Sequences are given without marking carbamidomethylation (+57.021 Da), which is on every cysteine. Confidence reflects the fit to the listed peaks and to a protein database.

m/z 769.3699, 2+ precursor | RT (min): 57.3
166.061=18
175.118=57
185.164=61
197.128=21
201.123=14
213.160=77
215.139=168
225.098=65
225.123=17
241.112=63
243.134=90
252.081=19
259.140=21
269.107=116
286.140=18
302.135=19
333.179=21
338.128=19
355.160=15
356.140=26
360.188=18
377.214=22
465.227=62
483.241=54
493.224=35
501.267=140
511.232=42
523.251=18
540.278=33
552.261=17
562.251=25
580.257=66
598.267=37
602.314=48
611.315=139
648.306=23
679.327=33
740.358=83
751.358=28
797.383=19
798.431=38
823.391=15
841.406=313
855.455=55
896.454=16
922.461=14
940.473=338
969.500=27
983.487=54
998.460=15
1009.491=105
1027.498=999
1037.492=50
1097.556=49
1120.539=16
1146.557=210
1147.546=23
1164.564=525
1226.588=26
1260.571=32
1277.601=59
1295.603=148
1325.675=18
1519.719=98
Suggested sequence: EIMHSVTEAYTTR, probability 99%
Formula: C65H104N18O23S
Mass error: +0.7 ppm
Bond coverage: 10 of 12
Order taken from the database: E1-I2
Assigned peaks: 175.118: y1; 201.123: VT internal; 215.139: a2; 225.098: HS internal; 225.123: b2-18; 241.112: MH-28 internal; 243.134: b2; 259.140: y2-17; 269.107: MH internal; 302.135: TEA internal; 338.128: MHS-18 internal; 356.140: MHS internal; 360.188: y3-17; 377.214: y3; 483.241: a4; 493.224: b4-18; 511.232: b4; 523.251: y4-17; 540.278: y4; 580.257: b5-18; 598.267: b5; 611.315: y5; 648.306: y11^2; 679.327: b6-18; 740.358: y6; 823.391: y7-18; 841.406: y7; 922.461: y8-18; 940.473: y8; 998.460: b9; 1009.491: y9-18; 1027.498: y9; 1146.557: y10-18; 1147.546: y10-17; 1164.564: y10; 1277.601: y11-18; 1295.603: y11
Looks chimeric with: IVVEGANGPVTPAADK, charge 2, m/z 769.41; its peaks: 213.160: b2; 333.179: y3; 501.267: y5; 602.314: y6; 798.431: y8; 855.455: y9; 969.500: y10; 1097.556: y12; 1325.675: y14

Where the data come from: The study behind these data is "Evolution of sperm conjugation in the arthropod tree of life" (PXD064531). Conditions of this sample: organism: Cuerna striata; material: spermatostyles (pooled from several males); extract: SDS-PAGE gel slice, in-gel tryptic digest; fraction: gel slice 2. For digestion, trypsin was used. Source instrument: Orbitrap Fusion Lumos.